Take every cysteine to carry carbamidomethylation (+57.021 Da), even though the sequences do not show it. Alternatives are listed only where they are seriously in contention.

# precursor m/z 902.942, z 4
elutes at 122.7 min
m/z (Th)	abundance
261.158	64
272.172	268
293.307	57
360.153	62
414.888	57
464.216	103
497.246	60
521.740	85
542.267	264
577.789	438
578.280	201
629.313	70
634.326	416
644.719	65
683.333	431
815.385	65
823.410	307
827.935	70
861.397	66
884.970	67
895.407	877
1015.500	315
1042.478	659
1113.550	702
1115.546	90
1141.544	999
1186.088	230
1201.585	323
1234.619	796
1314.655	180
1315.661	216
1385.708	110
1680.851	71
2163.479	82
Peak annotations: b9 at 1141.544, b7 at 895.407, y21 2+ at 1234.619, y28 3+ at 1113.550, b8 at 1042.478, b5 at 683.333, y8 at 1201.585, y7 at 1015.500, y21 3+ at 823.410, y20 2+ at 1186.088, y9 13C at 1315.661, y9 at 1314.655, y10 at 1385.708, internal PPGPD at 464.216, b8 2+ at 521.740, y13 at 1680.851, y4 at 629.313, y5 at 815.385, b4 at 497.246
Candidate peptides:
1. RNPEWPDFVPPGPDNPLGTHALWLSWQYYR (very likely)
Molecular formula: C171H234N44O44; Monoisotopic mass: 3607.7426 Da; Matched intensity: 74%; Backbone bonds with an ion: 14 of 29; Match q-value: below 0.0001

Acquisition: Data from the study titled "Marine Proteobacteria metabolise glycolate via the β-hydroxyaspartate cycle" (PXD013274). organism=Paracoccus denitrificans PD1222. Conditions of this sample: strain: PD1222; material: cells; time: mid-exponential phase; extract: SDS lysate, tryptic peptides (SP3). Protein cleavage by trypsin. Measurements were performed with Q Exactive as the instrument.